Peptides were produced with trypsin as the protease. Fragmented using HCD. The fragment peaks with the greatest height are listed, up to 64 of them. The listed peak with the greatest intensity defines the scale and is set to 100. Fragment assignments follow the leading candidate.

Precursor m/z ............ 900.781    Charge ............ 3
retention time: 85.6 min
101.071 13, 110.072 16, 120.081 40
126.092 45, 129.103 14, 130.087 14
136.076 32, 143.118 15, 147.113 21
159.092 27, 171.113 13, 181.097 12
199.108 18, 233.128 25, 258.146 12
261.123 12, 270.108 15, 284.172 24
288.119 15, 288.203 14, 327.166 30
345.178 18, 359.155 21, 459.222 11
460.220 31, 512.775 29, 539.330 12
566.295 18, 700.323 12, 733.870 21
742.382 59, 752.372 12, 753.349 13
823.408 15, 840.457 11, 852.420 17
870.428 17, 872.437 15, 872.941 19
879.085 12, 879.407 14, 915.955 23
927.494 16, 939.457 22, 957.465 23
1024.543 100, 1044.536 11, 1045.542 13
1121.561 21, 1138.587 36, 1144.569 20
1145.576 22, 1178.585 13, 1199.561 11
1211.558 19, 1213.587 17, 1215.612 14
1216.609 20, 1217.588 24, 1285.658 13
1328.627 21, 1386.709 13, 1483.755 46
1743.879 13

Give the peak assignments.
147.113  y1 +K
284.172  y2 +H
539.330  y5 +AAL
840.457  y8 +SDV
927.494  y9 +S
1024.543  y10 +P
512.775  y10++
1138.587  y11 +N
1285.658  y12 +F
1386.709  y13 +T
1483.755  y14 +P
742.382  y14++
1743.879  y16 +PY
872.437  y16++
915.955  y17++ +S
1121.561  y22++
1178.585  y24++ +GG
345.178  b3 +(ac)-SSK
459.222  b5 +GG
700.323  b8 +PGS
870.428  b10 +AV
957.465  b11 +S
1217.588  b13 +PY
129.103  y1-H2O
130.087  y1-NH3
733.870  y14-NH3++
327.166  b3-H2O
753.349  b9-H2O
852.420  b10-H2O
939.457  b11-H2O
1199.561  b13-H2O
143.118  internal AV-CO
171.113  internal AV
181.097  internal PT-H2O
199.108  internal PT
233.128  internal PY-CO
258.146  internal SAV
261.123  internal PY
460.220  internal PTFN
110.072  imm H
120.081  imm F
136.076  imm Y
872.941  y16++ M+1

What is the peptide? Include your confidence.
(ac)-SSKGGPGSAVSPYPTFNPSSDVAALHK, 99%

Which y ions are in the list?
y1, y2, y5, y8, y9, y10, y11, y12, y13, y14, y16, y17, y22 and y24.

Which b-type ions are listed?
b3, b5, b8, b10, b11 and b13.

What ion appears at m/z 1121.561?
m/z 1121.561 represents y22++, namely the last 22 residues (PGSAVSPYPTFNPSSDVAALHK), charge 2+.